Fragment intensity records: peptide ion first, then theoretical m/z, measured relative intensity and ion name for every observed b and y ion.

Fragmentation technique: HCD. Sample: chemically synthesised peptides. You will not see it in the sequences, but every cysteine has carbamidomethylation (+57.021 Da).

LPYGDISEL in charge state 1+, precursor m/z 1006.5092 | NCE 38
132.102; 3 (y1+)
211.144; 81 (b2+)
348.177; 4 (y3+)
374.207; 13 (b3+)
431.229; 22 (b4+)
546.256; 100 (b5+)
659.340; 5 (b6+)
893.425; 4 (y8+)

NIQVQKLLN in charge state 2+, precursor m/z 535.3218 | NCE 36
133.061; 79 (y1+)
228.134; 100 (b2+)
246.145; 23 (y2+)
308.195; 1 (y5++)
356.193; 69 (b3+)
359.229; 3 (y3+)
412.753; 20 (b7++)
455.261; 18 (b4+)
487.324; 48 (y4+)
615.382; 27 (y5+)
714.451; 22 (y6+)
824.499; 32 (b7+)
842.509; 12 (y7+)
937.583; 3 (b8+)

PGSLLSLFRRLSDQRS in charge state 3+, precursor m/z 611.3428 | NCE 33
106.050; 4 (y1+)
155.081; 8 (b2+)
242.114; 7 (b3+)
355.198; 3 (b4+)
390.210; 59 (y3+)
431.230; 3 (y7++)
468.282; 2 (b5+)
505.237; 2 (y4+)
564.338; 3 (b10++)
682.873; 5 (y11++)
705.353; 4 (y6+)
721.909; 100 (b13++)
739.415; 4 (y12++)
795.957; 2 (y13++)
815.466; 3 (b8+)
839.473; 3 (y14++)
867.984; 11 (y15++)

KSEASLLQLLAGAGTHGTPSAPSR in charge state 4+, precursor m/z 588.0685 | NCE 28
173.092; 1 (b3++)
175.119; 1 (y1+)
180.106; 1 (y3++)
216.134; 3 (b2+)
307.666; 5 (y6++)
308.669; 1 (b6++)
345.177; 1 (b3+)
359.204; 3 (y3+)
365.211; 5 (b7++)
416.214; 3 (b4+)
422.878; 1 (y14+++)
429.240; 12 (b8++)
430.241; 2 (y4+)
455.230; 5 (y9++)
460.572; 3 (y15+++)
485.782; 16 (b9++)
498.267; 1 (y16+++)
505.754; 1 (y10++)
517.273; 2 (y5+)
534.265; 7 (y11++)
540.953; 1 (y17+++)
542.324; 5 (b10++)
569.784; 7 (y12++)
577.843; 3 (b11++)
579.316; 1 (b18+++)
598.294; 80 (y13++)
614.326; 11 (y6+)
616.330; 16 (b6+)
633.813; 100 (y14++)
690.355; 47 (y15++)
715.373; 2 (y7+)
725.718; 1 (b23+++)
729.414; 10 (b7+)
746.897; 24 (y16++)
772.395; 5 (y8+)
810.926; 7 (y17++)
857.473; 18 (b8+)
868.471; 2 (b18++)
909.454; 2 (y9+)
970.557; 15 (b9+)
1083.641; 1 (b10+)

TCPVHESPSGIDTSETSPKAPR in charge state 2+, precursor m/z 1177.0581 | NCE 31
262.086; 22 (b2+)
272.172; 18 (y2+)
343.209; 17 (y3+)
458.207; 23 (b4+)
568.357; 12 (y5+)
595.266; 27 (b5+)
655.389; 14 (y6+)
724.308; 50 (b6+)
756.436; 16 (y7+)
811.340; 51 (b7+)
885.479; 11 (y8+)
948.458; 100 (y18++)
1046.519; 95 (y20++)
1073.559; 37 (y10+)
1280.558; 17 (b12+)
1542.776; 84 (y15+)
1629.808; 58 (y16+)
1758.850; 28 (y17+)
1895.909; 21 (y18+)

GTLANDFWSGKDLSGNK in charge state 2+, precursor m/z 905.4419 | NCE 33
147.113; 8 (y1+)
272.160; 5 (b3+)
405.209; 10 (y4+)
518.293; 9 (y5+)
633.320; 12 (y6+)
769.865; 5 (y14++)
818.437; 9 (y8+)
905.469; 100 (y9+)
1091.548; 17 (y10+)
1238.616; 10 (y11+)
1353.643; 7 (y12+)
1467.686; 6 (y13+)
1538.723; 5 (y14+)

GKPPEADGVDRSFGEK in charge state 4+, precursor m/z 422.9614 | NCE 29
147.113; 44 (y1+)
186.124; 26 (b2+)
255.140; 7 (b5++)
276.155; 4 (y2+)
283.176; 13 (b3+)
333.177; 10 (y3+)
362.193; 9 (y6++)
380.229; 3 (b4+)
419.706; 32 (y7++)
469.241; 17 (y8++)
469.556; 12 (y13+++)
480.245; 4 (y4+)
497.751; 100 (y9++)
501.907; 28 (y14+++)
509.272; 20 (b5+)
555.265; 70 (y10++)
567.277; 4 (y5+)
580.309; 3 (b6+)
590.783; 52 (y11++)
655.305; 14 (y12++)
703.831; 36 (y13++)
723.378; 4 (y6+)
838.405; 10 (y7+)
994.495; 3 (y9+)

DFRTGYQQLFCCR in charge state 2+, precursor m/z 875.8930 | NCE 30
175.119; 5 (y1+)
263.103; 2 (b2+)
419.204; 4 (b3+)
495.180; 2 (y3+)
642.249; 3 (y4+)
744.845; 3 (y11++)
755.333; 2 (y5+)
818.380; 100 (y12++)
883.391; 3 (y6+)
996.453; 2 (b8+)
1011.450; 3 (y7+)
1109.537; 4 (b9+)
1231.535; 4 (y9+)
1256.606; 3 (b10+)
1332.582; 4 (y10+)
1416.636; 2 (b11+)

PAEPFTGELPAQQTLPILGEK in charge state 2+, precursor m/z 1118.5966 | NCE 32
147.113; 7 (y1+)
169.097; 27 (b2+)
276.155; 3 (y2+)
298.140; 43 (b3+)
333.177; 22 (y3+)
395.193; 8 (b4+)
446.261; 26 (y4+)
542.261; 9 (b5+)
559.345; 2 (y5+)
643.309; 10 (b6+)
647.872; 5 (y12++)
656.398; 100 (y6+)
700.330; 6 (b7+)
704.414; 2 (y13++)
769.482; 12 (y7+)
829.373; 18 (b8+)
870.529; 13 (y8+)
942.457; 25 (b9+)
970.030; 7 (y18++)
998.588; 10 (y9+)
1126.647; 6 (y10+)
1197.684; 4 (y11+)
1238.605; 3 (b12+)
1294.737; 78 (y12+)
1407.821; 12 (y13+)
1536.863; 3 (y14+)
1580.796; 3 (b15+)
1593.885; 12 (y15+)
1694.932; 5 (y16+)
1842.001; 2 (y17+)
1939.053; 3 (y18+)

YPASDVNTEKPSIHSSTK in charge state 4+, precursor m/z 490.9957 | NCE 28
147.113; 15 (y1+)
248.160; 2 (y2+)
261.123; 20 (b2+)
280.145; 7 (y5++)
332.160; 4 (b3+)
405.551; 4 (y11+++)
422.225; 17 (y4+)
428.730; 22 (y8++)
443.565; 8 (y12+++)
476.588; 9 (y13+++)
492.777; 12 (y9++)
513.919; 4 (b14+++)
514.930; 5 (y14+++)
534.219; 10 (b5+)
543.941; 28 (y15+++)
557.299; 9 (y10++)
559.283; 8 (y5+)
567.620; 50 (y16+++)
599.971; 100 (y17+++)
607.822; 19 (y11++)
633.288; 6 (b6+)
664.844; 29 (y12++)
714.378; 11 (y13++)
771.892; 21 (y14++)
815.408; 25 (y15++)
850.926; 8 (y16++)
856.452; 15 (y8+)